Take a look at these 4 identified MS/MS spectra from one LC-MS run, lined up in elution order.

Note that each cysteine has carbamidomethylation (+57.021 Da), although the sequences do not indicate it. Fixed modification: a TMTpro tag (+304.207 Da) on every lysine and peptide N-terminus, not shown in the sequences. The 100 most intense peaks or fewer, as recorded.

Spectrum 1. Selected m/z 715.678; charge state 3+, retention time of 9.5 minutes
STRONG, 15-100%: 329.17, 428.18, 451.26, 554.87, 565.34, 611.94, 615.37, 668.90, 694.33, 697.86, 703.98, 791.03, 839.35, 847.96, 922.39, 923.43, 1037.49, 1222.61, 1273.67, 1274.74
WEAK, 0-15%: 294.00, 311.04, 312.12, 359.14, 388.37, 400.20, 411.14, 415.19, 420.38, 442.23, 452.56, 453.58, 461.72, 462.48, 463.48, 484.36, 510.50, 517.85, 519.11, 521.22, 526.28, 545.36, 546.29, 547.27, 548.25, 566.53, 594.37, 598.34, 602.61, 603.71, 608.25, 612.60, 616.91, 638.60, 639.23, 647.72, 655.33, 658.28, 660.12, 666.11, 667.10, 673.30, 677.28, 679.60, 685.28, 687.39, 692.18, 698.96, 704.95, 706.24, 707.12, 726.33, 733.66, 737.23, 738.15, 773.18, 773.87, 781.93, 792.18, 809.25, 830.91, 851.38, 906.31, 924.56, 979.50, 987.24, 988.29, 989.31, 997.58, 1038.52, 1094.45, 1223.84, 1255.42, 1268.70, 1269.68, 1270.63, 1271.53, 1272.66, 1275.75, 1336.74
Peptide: DTSENADGQNDENK
Confidence in the match: confident, 99%
Modifications: only the fixed ones
Molecular formula: C73[13C]14H139N21[15N]4O37
Protein: Matrin-3 (Matr3, Q8K310)
Labelled peaks:
* 451.26 = y1
* 565.34 = y2
* 694.33 = y3
* 809.25 = y4
* 923.43 = y5
* 526.28 = y6²⁺
* 554.87 = y7²⁺
* 612.60 = y8²⁺
* 521.22 = b2
* 608.25 = b3
* 737.23 = b4
* 851.38 = b5
* 922.39 = b6
* 1037.49 = b7
* 1094.45 = b8
* 1222.61 = b9
* 611.94 = b9²⁺
* 668.90 = b10²⁺
* 726.33 = b11²⁺
* 791.03 = b12²⁺
* 847.96 = b13²⁺
* 781.93 = b12-H2O²⁺
* 548.25 = y2-NH3 or b8²⁺
* 566.53 = y2 iso1
* 738.15 = b4 iso1
* 924.56 = y5 iso1
* 1038.52 = b7 iso1

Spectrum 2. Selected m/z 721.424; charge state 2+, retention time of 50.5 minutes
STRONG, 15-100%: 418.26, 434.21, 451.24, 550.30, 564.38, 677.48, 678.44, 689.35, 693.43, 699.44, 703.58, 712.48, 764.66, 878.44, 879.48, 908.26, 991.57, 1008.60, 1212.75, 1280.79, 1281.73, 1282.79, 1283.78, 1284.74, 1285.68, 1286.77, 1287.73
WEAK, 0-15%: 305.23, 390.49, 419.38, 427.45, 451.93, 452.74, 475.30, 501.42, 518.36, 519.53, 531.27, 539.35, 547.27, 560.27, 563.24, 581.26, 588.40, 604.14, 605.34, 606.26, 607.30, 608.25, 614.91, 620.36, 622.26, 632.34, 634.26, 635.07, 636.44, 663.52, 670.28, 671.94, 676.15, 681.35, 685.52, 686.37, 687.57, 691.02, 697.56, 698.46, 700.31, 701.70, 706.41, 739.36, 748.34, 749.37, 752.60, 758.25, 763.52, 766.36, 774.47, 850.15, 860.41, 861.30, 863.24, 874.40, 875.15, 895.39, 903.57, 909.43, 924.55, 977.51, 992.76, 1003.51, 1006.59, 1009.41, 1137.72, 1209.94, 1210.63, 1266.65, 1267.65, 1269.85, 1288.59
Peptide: EEDSIIK
Confidence in the match: confident, 98%
Modifications: only the fixed ones
Molecular formula: C51[13C]14H110N10[15N]4O21
Labelled peaks:
* 451.24 = y1
* 564.38 = y2
* 677.48 = y3
* 764.66 = y4
* 1008.60 = y6
* 434.21 = b1
* 563.24 = b2
* 678.44 = b3
* 878.44 = b5
* 991.57 = b6
* 860.41 = b5-H2O
* 712.48 = prec-H2O²⁺
* 992.76 = b6 iso1
* 1009.41 = y6 iso1

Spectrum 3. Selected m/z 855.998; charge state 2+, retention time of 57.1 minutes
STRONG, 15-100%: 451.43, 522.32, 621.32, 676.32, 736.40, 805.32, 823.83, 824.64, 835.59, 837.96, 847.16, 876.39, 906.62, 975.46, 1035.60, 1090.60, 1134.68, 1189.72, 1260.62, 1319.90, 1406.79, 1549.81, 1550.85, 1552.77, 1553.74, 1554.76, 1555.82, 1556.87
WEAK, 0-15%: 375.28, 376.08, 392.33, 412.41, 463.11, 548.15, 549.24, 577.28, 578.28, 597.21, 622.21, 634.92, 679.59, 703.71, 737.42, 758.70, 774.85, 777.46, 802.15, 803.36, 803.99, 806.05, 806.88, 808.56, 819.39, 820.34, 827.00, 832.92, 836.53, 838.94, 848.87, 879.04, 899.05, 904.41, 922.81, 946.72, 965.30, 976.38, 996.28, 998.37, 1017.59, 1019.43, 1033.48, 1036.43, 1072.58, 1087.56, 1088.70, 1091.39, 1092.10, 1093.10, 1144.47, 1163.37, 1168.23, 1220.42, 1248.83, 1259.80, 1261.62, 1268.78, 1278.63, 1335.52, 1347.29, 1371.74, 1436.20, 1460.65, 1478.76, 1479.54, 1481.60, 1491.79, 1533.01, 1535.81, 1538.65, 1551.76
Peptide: SANVEAVDVAK
Confidence in the match: confident, 99%
Modifications: only the fixed ones
Molecular formula: C62[13C]14H129N15[15N]4O24
Protein: Glycine dehydrogenase (decarboxylating), mitochondrial (Gldc, Q91W43)
Labelled peaks:
* 451.43 = y1
* 522.32 = y2
* 621.32 = y3
* 736.40 = y4
* 835.59 = y5
* 906.62 = y6
* 1035.60 = y7
* 1134.68 = y8
* 1248.83 = y9
* 1319.90 = y10
* 392.33 = b1
* 463.11 = b2
* 577.28 = b3
* 676.32 = b4
* 805.32 = b5
* 876.39 = b6
* 975.46 = b7
* 1090.60 = b8
* 1189.72 = b9
* 1260.62 = b10
* 1017.59 = y7-H2O
* 1072.58 = b8-H2O
* 549.24 = a3
* 777.46 = a5
* 847.16 = prec-H2O²⁺
* 578.28 = b3 iso1
* 622.21 = y3 iso1
* 737.42 = y4 iso1
* 836.53 = y5 iso1
* 976.38 = b7 iso1
* 1036.43 = y7 iso1
* 1261.62 = b10 iso1

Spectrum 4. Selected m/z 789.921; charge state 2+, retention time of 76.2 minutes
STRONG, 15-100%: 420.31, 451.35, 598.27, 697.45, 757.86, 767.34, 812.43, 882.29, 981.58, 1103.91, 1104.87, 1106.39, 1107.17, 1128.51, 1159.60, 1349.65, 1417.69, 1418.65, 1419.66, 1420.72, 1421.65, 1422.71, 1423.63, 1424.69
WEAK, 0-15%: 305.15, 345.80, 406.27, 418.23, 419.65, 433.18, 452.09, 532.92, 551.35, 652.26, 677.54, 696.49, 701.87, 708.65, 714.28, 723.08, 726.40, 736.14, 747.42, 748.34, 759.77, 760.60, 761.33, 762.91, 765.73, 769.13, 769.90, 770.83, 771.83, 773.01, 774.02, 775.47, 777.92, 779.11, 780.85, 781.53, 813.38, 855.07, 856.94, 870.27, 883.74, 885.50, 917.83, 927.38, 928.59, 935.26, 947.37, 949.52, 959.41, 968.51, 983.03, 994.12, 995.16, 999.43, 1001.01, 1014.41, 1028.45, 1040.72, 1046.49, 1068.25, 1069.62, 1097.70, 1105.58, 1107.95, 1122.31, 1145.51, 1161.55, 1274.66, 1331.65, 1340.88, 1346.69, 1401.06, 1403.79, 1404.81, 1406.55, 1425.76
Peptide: DMTDDVFK
Confidence in the match: confident, 99%
Modifications: only the fixed ones
Molecular formula: C57[13C]14H113N11[15N]4O22S
Protein: Formimidoyltransferase-cyclodeaminase (Ftcd, Q91XD4)
Labelled peaks:
* 451.35 = y1
* 598.27 = y2
* 697.45 = y3
* 812.43 = y4
* 1028.45 = y6
* 1159.60 = y7
* 420.31 = b1
* 551.35 = b2
* 652.26 = b3
* 767.34 = b4
* 882.29 = b5
* 981.58 = b6
* 1128.51 = b7
* 780.85 = prec-H2O²⁺
* 813.38 = y4 iso1

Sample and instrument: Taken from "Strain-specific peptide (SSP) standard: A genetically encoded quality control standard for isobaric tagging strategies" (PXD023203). Taxonomy: Mus musculus. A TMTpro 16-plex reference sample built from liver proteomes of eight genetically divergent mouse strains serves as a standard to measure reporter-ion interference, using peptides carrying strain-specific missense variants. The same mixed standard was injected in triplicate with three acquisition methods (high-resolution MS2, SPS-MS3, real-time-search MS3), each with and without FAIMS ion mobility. Recorded for this sample: material: liver; mixed channels: liver from 8 mouse strains (129S1/SvImJ, A/J, C57BL/6J, CAST/EiJ, NOD/ShiLtJ, NZO/HlLtJ, PWK/PhJ, WSB/EiJ). Proteins were cut into peptides with trypsin. Instrument used: Orbitrap Eclipse. Fragmentation used: CID. Fragment masses are of low resolution, good to about 0.5 m/z.